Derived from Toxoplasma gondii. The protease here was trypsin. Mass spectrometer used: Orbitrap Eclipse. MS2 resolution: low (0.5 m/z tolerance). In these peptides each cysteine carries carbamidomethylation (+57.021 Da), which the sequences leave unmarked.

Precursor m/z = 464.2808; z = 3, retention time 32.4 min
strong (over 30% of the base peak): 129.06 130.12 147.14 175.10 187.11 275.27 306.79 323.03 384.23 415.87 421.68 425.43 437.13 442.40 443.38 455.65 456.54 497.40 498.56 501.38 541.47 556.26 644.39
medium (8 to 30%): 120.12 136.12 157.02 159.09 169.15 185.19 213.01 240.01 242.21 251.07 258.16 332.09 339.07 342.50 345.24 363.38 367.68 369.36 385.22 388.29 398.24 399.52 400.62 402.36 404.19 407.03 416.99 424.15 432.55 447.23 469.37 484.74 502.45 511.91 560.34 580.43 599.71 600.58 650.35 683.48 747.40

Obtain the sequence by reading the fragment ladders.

The precursor sits at m/z 464.2808 with charge 3+, so the neutral mass is 1389.821 Da.

Here is the y series, read from the C-terminus and starting from water plus a proton (19.018):
y1 147.14: +128.12 = K/Q
y2 275.27: +128.13 = K/Q
y3 388.29: +113.02 = L/I
y4 501.38: +113.09 = L/I
y5 600.58: +99.20 = V
Subtracting the last y ion from MH+: 790.25 = an unassigned stretch

Reading from the N-terminal end, the b series starts at a proton (1.007):
b ion 384.23: +383.22 = an unassigned stretch
b ion 497.40: +113.17 = L/I
b ion 644.39: +146.99 = a mass that would fit F, or M(+15.99)

Across the two ladders, b 644.39 to the complement of y 600.58: 146.87 = a mass that would fit F, or M(+15.99)

So far the sequence reads <383.22>L<146.99><146.87>VLL(K/Q)(K/Q), with masses in place of the unread parts. L is written for L/I.

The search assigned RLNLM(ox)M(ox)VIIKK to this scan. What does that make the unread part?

RLN weighs 383.228, for the gap of 383.22.
M(ox) weighs 147.035, for the gap of 146.99.
M(ox) weighs 147.035, for the gap of 146.87.
Whole peptide: calculated 1389.820 Da, measured 1389.821.

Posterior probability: 99%
Peaks accounted for:
129.06 a1 or y1-H2O
147.14 y1
242.21 a2
258.16 y2-NH3
275.27 y2
323.03 b5^2+
384.23 b3
388.29 y3
415.87 b10^3+
469.37 a4
497.40 b4
501.38 y4
600.58 y5
644.39 b5